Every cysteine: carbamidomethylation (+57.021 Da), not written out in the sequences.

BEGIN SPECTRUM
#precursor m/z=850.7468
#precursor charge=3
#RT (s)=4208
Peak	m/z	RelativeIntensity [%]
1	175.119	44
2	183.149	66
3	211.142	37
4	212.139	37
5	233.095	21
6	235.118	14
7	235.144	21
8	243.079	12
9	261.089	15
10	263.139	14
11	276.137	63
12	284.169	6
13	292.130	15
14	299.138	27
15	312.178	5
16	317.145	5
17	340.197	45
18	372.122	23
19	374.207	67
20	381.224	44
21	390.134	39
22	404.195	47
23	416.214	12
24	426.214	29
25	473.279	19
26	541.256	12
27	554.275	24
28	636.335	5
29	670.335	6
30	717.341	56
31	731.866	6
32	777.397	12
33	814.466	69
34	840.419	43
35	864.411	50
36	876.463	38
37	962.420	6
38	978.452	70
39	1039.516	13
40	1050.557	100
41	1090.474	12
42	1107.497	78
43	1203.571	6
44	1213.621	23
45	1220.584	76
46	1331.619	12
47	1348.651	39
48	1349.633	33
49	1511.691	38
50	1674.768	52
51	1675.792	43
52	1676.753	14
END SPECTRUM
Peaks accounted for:
ion	m/z
y1	175.119
y2	312.178
y4	554.275
y5	717.341
y6	864.411
y7	978.452
y8	1107.497
y9	1220.584
y10	1348.651
y11	1511.691
y12	1674.768
b2	276.137
b3	404.195
b6	777.397
b7	876.463
b8	1039.516
y8-NH3	1090.474
y10-NH3	1331.619
b2-CH4SO	212.139
b3-CH4SO	340.197
PI-CO internal	183.149
PI internal	211.142
YV-CO internal	235.144
YV internal	263.139
YQ internal	292.130
PIY internal	374.207
PIYV internal	473.279
PIYVY internal	636.335
Possible peptides:
1) M[Oxidation]KQPIYVYYQLENFYQNHR (prob. 0.99)
Modifications: oxidation on M1 | Chemical formula: C118H168N30O32S | Calculated mass: 2549.2162 Da | Matched intensity: 63% | Cleavages seen: 14 of 18 | Neutral mass: 2549.219 Da | Residues whose order the peaks leave open: M1-K2, P4-Y6, Q16-N17

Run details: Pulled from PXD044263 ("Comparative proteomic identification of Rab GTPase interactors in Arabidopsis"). Biological source: Arabidopsis thaliana. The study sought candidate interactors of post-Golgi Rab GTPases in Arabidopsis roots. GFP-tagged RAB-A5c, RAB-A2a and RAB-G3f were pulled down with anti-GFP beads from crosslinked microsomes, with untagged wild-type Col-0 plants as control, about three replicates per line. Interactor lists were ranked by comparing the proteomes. Sample details: strain: Col-0; material: roots; treatment: naphthyl acetic acid; dose: 5 µM; time: 3 days after treatment (17 days growth); medium: 0.3x Murashige and Skoog, 1% sucrose, liquid; extract: anti-GFP co-immunoprecipitation of crosslinked microsomes. Proteins were digested with trypsin. MS used: Q Exactive.